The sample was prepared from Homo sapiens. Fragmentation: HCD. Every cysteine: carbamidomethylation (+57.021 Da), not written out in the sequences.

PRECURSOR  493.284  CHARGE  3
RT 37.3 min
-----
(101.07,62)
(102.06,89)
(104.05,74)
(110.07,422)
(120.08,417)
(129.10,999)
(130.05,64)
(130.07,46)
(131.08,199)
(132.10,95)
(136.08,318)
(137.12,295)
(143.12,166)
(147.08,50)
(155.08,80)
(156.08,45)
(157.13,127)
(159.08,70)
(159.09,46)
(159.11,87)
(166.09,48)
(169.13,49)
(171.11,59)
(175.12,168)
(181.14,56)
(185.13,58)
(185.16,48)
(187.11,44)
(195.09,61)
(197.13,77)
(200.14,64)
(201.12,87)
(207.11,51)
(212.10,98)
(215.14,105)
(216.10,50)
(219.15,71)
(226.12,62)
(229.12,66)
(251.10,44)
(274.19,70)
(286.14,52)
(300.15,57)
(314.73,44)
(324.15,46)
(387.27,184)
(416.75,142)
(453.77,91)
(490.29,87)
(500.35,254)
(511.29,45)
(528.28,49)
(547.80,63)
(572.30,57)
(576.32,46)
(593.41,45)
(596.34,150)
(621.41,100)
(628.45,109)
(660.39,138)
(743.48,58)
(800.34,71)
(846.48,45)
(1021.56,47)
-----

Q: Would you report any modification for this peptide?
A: No, nothing to report.

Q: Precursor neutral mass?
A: That works out to 1476.830 Da: (m/z − 1.00728) × 3.

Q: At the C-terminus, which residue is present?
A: Arginine, symbol R.

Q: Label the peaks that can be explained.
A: 175.12: y1 +R | 274.19: y2 +V | 387.27: y3 +I | 500.35: y4 +L | 628.45: y5 +K | 314.73: y5²⁺ | 743.48: y6 +D | 453.77: y7²⁺ +Y | 1021.56: y8 +D | 511.29: y8²⁺ | 596.34: y10²⁺ +GI | 660.39: y11²⁺ +K | 159.08: b2 +SA | 572.30: b6 | 131.08: a2 | 286.14: int(GID) | 136.08: immonium Y

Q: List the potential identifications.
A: SAKGIDYDKLIVR
Estimated confidence: secure
Alternatives: nothing close

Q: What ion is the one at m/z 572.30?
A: What appears at m/z 572.30 is b6, namely the first 6 residues (SAKGID), charge 1+.